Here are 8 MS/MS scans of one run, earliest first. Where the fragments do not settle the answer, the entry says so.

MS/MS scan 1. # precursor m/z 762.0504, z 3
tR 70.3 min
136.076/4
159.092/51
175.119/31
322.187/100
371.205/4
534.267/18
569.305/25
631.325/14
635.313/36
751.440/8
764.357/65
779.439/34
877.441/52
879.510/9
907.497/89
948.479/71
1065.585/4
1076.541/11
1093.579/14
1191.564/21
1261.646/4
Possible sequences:
  VDRPTPLQWN(+0.98)QAIQ(+0.98)TPDFR - medium
  VDRPTPLQWNQ(+0.98)AIQ(+0.98)TPDFR - very low
Peak labels for the leading candidate:
175.119 → y1
322.187 → y2
534.267 → y4
635.313 → y5
764.357 → y6
877.441 → y7
948.479 → y8
1076.541 → y9
1191.564 → y10
371.205 → b3
569.305 → b5
779.439 → b7
907.497 → b8
1093.579 → b9
751.440 → a7
879.510 → a8
1065.585 → a9
159.092 → Imm-W

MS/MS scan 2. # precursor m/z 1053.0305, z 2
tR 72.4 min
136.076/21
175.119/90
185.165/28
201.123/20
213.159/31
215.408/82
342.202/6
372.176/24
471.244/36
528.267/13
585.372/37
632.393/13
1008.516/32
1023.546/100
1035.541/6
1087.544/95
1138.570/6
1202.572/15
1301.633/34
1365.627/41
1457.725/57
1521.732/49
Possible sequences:
  VIEEIGVYDPM(+15.99)Q(+0.98)EPSLIR - fairly high
Monoisotopic mass: 2104.0398 Da
Cleavages seen: 9 of 17
Peak labels:
175.119 → y1
585.372 → y5
1087.544 → y9
1202.572 → y10
1365.627 → y11
1521.732 → y13
213.159 → b2
342.202 → b3
471.244 → b4
1023.546 → y9-CH4SO
1138.570 → y10-CH4SO
1301.633 → y11-CH4SO
1457.725 → y13-CH4SO
185.165 → a2
201.123 → internal SL
372.176 → internal IEE
136.076 → Imm-Y

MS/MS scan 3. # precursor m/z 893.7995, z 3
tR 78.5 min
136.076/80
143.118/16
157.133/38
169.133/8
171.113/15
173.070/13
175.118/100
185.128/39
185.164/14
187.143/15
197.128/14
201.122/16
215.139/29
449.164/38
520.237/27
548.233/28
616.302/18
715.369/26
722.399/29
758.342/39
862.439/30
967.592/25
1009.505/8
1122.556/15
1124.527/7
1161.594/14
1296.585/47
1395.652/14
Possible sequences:
  ALTDKIGDKVQLVGDDFFVTNPER with an M+2 precursor - medium
  ALTDKIGDKVQ(+0.98)LVGDDFFVTNPER with an M+1 precursor - very low
Peak labels for the leading candidate:
175.118 → y1
616.302 → y5
715.369 → y6
862.439 → y7
1009.505 → y8
1124.527 → y9
1296.585 → y11
1395.652 → y12
185.128 → b2
157.133 → a2
143.118 → internal IG-CO
171.113 → internal IG
187.143 → internal LT-CO
197.128 → internal LT-H2O
201.122 → internal VT
215.139 → internal LT

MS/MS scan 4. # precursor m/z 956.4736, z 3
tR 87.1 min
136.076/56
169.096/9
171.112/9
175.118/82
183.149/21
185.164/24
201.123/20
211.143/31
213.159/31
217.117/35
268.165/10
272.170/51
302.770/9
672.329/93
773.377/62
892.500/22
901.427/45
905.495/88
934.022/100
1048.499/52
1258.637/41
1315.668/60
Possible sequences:
  VIATAYADLGM(+15.99)DVDVGPLFQTPEEAAR with an M+2 precursor - fairly high
Monoisotopic mass: 2864.3902 Da
Cleavages seen: 8 of 26
Peak labels:
175.118 → y1
672.329 → y6
773.377 → y7
901.427 → y8
1048.499 → y9
1258.637 → y11
1315.668 → y12
213.159 → b2
185.164 → a2
171.112 → internal LG
183.149 → internal PL-CO
211.143 → internal PL
268.165 → internal GPL
136.076 → Imm-Y

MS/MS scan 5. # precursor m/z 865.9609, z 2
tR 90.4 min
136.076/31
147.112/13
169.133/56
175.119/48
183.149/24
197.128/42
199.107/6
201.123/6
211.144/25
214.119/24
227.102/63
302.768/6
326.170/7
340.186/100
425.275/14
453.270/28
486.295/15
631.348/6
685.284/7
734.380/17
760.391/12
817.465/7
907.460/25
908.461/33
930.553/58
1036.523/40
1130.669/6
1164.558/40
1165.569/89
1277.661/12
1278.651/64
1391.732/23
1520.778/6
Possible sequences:
  LPELLEQFEANVTAR with an M+1 precursor - high
Monoisotopic mass: 1728.9046 Da
Cleavages seen: 8 of 14
Peak labels:
175.119 → y1
631.348 → y6
760.391 → y7
907.460 → y8
1164.558 → y10
1277.661 → y11
211.144 → b2
340.186 → b3
453.270 → b4
183.149 → a2
425.275 → a4
908.461 → y8 iso1
1165.569 → y10 iso1

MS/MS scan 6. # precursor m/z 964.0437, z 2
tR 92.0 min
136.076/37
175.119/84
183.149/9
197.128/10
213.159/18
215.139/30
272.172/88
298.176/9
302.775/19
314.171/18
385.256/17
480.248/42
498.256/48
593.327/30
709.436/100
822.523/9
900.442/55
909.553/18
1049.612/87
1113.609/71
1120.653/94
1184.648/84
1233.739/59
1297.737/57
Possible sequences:
  EALTTIIAGM(+15.99)SLPNLLPR with an M+1 precursor - high
Monoisotopic mass: 1925.0656 Da
Cleavages seen: 10 of 17
Peak labels:
175.119 → y1
272.172 → y2
385.256 → y3
709.436 → y6
822.523 → y7
909.553 → y8
1113.609 → y10
1184.648 → y11
1297.737 → y12
314.171 → b3
1049.612 → y10-CH4SO
1120.653 → y11-CH4SO
1233.739 → y12-CH4SO
498.256 → b5-H2O
197.128 → internal LT-H2O
215.139 → internal LT
298.176 → internal SLP

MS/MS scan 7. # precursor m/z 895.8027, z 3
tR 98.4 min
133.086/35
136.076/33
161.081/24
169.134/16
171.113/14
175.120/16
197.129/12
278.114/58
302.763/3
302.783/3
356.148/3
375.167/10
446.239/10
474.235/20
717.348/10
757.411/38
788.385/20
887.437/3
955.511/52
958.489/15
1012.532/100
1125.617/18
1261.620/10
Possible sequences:
  YNPVPLTFEEAVAQLGPTPEEIAAK with an M+1 precursor - low
  YNPVPLTFEEAVAQLGPTPEELAAK with an M+1 precursor - low
Peak labels for the leading candidate:
757.411 → y7
955.511 → y9
1012.532 → y10
1125.617 → y11
278.114 → b2
375.167 → b3
474.235 → b4
1261.620 → b11
446.239 → a4
169.134 → internal PV-CO
171.113 → internal AV
197.129 → internal PV
356.148 → internal PEE
717.348 → internal PLTFEE
136.076 → Imm-Y

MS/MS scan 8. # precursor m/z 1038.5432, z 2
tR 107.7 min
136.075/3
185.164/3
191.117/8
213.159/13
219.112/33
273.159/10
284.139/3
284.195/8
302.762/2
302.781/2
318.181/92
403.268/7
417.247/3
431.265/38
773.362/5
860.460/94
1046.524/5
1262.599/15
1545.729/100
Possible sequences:
  AFVLVPWSQ(+0.98)ADPFAELAGR with an M+1 precursor - fairly high
Monoisotopic mass: 2074.0524 Da
Cleavages seen: 7 of 18
Peak labels:
860.460 → y8
1046.524 → y10
1262.599 → y12
1545.729 → y14
773.362 → y14^2
219.112 → b2
318.181 → b3
431.265 → b4
191.117 → a2
403.268 → a4
185.164 → internal VL-CO
213.159 → internal VL
284.139 → internal PW

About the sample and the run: Sample conditions: organism: Homo sapiens (ancient); material: dental calculus; extract: demineralized, SP3 protein extraction. Digestion enzyme: trypsin. Measurements were performed with Q Exactive as the instrument.